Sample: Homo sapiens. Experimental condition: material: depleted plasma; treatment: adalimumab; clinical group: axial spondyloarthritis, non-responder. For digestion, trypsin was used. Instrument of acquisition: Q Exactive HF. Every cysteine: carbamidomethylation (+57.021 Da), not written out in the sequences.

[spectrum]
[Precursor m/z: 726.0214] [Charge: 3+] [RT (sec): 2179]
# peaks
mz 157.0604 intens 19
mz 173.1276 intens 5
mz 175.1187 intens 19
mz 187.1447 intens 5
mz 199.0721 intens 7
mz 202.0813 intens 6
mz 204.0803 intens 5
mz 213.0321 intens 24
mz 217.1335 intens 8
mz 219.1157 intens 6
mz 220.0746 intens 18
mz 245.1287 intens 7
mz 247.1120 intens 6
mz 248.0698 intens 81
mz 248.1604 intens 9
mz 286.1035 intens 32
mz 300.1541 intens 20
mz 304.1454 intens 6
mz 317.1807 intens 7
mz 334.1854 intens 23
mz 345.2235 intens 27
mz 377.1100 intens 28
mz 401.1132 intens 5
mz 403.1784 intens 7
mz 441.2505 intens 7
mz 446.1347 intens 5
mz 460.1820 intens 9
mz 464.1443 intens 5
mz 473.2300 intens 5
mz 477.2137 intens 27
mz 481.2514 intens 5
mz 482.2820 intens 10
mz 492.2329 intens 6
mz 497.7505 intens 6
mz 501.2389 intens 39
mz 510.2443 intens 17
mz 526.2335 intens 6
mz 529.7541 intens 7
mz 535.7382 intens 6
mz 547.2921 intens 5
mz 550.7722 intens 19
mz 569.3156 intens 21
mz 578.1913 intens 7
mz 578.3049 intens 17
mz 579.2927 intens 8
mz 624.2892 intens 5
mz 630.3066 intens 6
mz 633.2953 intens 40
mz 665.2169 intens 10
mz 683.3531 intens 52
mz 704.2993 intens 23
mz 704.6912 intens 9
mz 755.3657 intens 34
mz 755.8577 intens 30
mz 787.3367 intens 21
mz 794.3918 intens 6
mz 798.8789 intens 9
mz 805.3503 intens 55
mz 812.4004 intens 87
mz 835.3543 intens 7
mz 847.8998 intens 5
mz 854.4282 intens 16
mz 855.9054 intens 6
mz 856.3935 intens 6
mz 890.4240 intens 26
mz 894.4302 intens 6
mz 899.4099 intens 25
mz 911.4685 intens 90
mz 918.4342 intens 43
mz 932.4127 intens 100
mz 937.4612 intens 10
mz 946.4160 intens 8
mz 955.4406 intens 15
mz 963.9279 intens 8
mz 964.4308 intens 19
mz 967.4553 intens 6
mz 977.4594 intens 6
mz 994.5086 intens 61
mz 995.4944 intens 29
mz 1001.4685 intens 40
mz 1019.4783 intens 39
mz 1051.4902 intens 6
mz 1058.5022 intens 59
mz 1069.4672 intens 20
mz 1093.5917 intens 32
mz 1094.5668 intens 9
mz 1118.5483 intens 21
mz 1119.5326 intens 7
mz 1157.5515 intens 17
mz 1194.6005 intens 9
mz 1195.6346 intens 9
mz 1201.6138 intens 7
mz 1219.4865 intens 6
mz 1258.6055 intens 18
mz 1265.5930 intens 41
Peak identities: y1 175.1187, internal NS 202.0813, internal VM(ox)-CO 219.1157, internal VM(ox) 247.1120, b2 304.1454, y3 345.2235, b7^2 403.1784, y4 482.2820, b9-H2O^2 501.2389, b9^2 510.2443, y9^2 529.7541, y10-CH4SO^2 547.2921, b10-H2O^2 550.7722, y5 569.3156, y10^2 579.2927, b11-H2O^2 624.2892, b11^2 633.2953, y6 683.3531, b6 704.2993, parent-CH4SO^3 704.6912, b7-H2O 787.3367, y14^2 794.3918, b7 805.3503, y7 812.4004, y8 911.4685, b8 918.4342, y9-CH4SO 994.5086, b18^2 1001.4685, b9 1019.4783, y9 1058.5022, b10 1118.5483, b11 1265.5930
ID: M(ox)RPSTDTITVM(ox)VENSHGLR [99%]
Modifications: oxidation on M1 and oxidation on M11 | Theoretical neutral mass: 2175.0412 Da | Error: +0.5 ppm | Share of listed intensity explained: 49% | Bond coverage: 14 of 18